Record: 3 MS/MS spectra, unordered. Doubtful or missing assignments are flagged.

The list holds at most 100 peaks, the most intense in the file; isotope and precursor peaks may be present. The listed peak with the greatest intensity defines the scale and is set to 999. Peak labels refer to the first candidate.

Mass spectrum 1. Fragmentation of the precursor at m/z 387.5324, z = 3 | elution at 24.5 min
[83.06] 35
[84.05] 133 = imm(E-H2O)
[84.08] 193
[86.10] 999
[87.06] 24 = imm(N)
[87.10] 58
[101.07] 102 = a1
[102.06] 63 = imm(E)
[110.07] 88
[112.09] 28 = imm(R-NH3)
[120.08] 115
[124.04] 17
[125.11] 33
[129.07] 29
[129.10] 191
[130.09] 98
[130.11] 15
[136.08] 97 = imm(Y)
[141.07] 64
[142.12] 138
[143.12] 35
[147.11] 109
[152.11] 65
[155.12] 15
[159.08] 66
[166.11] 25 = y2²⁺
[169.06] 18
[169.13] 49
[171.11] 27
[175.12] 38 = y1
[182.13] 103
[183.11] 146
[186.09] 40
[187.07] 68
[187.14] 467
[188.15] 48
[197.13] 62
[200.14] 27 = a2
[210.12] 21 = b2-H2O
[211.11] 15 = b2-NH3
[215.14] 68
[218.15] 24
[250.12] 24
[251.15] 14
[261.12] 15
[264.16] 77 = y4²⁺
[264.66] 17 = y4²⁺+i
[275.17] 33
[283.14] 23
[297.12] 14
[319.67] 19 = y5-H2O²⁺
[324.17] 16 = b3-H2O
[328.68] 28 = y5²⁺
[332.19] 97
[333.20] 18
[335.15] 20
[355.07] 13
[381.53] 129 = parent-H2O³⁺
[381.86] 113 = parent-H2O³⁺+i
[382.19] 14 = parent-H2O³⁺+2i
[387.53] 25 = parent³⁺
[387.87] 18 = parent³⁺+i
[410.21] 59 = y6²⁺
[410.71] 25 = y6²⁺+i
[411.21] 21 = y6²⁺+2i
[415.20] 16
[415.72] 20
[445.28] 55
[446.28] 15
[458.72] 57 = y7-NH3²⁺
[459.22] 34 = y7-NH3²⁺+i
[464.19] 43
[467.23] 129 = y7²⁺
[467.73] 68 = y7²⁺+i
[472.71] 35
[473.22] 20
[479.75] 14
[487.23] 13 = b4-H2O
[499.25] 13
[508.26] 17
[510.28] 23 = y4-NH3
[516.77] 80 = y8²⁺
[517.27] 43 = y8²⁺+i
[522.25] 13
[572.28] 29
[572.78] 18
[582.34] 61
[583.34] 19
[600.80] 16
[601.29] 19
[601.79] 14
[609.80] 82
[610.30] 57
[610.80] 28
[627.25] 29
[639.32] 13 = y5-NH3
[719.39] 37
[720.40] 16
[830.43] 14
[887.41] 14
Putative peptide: QVNYEVD(-h2o)RR
ID confidence: moderate

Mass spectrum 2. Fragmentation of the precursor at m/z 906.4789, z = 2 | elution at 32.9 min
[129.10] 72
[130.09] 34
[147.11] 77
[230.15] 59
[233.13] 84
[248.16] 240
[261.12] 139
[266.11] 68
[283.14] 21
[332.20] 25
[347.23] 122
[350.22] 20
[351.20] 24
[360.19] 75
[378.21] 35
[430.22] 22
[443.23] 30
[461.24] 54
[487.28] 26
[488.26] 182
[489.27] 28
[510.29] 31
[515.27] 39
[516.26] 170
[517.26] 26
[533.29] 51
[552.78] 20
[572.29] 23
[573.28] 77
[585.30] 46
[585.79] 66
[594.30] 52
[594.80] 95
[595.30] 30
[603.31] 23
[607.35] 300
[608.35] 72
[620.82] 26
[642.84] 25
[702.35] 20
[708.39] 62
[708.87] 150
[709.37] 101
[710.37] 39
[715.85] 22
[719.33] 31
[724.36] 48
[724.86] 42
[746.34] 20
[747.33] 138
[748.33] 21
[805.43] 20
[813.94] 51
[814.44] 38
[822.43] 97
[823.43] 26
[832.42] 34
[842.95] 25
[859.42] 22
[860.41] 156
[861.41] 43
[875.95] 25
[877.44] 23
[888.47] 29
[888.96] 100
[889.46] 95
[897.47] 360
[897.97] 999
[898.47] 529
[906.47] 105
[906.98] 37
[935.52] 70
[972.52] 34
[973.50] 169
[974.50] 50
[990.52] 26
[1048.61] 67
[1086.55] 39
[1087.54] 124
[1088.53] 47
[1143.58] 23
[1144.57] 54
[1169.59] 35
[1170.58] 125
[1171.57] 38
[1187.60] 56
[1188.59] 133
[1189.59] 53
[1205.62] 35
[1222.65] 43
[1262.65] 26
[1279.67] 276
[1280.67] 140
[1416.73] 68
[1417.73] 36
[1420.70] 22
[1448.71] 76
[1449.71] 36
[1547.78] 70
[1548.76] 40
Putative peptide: no reliable match

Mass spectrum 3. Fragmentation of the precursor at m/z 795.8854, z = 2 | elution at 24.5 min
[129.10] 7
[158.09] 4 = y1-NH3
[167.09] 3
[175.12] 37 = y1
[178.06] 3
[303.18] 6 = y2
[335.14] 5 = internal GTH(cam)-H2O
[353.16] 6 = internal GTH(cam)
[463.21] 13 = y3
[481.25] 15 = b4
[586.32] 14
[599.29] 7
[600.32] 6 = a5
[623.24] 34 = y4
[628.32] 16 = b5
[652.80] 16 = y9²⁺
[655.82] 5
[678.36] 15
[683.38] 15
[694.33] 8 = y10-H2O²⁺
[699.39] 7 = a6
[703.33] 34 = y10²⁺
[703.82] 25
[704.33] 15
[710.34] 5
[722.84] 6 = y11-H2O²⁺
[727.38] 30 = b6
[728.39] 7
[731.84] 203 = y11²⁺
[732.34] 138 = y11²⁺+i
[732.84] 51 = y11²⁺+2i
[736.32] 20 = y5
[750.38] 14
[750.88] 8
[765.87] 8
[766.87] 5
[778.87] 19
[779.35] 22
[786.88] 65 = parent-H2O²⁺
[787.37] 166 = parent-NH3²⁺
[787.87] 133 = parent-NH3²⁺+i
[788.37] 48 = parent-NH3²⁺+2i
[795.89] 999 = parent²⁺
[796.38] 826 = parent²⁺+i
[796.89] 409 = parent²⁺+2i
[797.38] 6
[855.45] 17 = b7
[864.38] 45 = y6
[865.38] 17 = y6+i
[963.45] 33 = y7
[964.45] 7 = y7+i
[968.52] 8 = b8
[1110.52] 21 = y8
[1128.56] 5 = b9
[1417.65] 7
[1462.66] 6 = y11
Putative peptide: KGTH(cam)FVQLC(cam)C(cam)QR
ID confidence: strong

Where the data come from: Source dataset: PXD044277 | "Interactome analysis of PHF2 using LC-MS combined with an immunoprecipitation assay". The sample derives from Homo sapiens. Experimental condition: strain: HepG2; material: cells; genotype: overexpression of Flag/SBP-tagged PHF2; extract: streptavidin affinity pull-down; treatment: bait: Flag/SBP-PHF2. Enzyme used for proteolysis: trypsin. Run on Q Exactive, fragmented with HCD.